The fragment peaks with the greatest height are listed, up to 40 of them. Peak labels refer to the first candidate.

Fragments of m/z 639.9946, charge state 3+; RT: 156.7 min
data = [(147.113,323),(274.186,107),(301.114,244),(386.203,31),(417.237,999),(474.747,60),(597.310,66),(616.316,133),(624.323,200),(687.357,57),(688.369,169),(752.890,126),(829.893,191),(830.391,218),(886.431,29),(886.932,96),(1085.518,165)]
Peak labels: y1 +K (147.11), y8^2 (417.24), y9^2 +D (474.75), y12^2 +AID (624.32), y13^2 +K (688.37), y14^2 +E (752.89), y17^3 +GDI (597.31), y18^3 +G (616.32), b4 (301.11), b11 (1085.52), b17^2 (829.89), b18^2 +I (886.43), y17-NH3^2 (886.93), b17^2+i (830.39)
Peptide candidates:
1. AGGDIEKAIDDMRASGAIK (highly likely)
Modified residues: none | Elemental formula: C79H136N24O29S | Calculated monoisotopic mass: 1916.9626 Da | Precursor mass error: -0.3 ppm | Intensity explained: 94% | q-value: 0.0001

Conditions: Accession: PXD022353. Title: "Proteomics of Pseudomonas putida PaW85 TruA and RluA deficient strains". Organism of origin: Pseudomonas putida KT2440. Conditions of this sample: strain: PaW85 (KT2440 isogenic); material: whole cells; genotype: truA deletion; medium: M9 glucose + casamino acids; time: mid-log phase. Proteins were digested with trypsin. Source instrument: LTQ Orbitrap XL.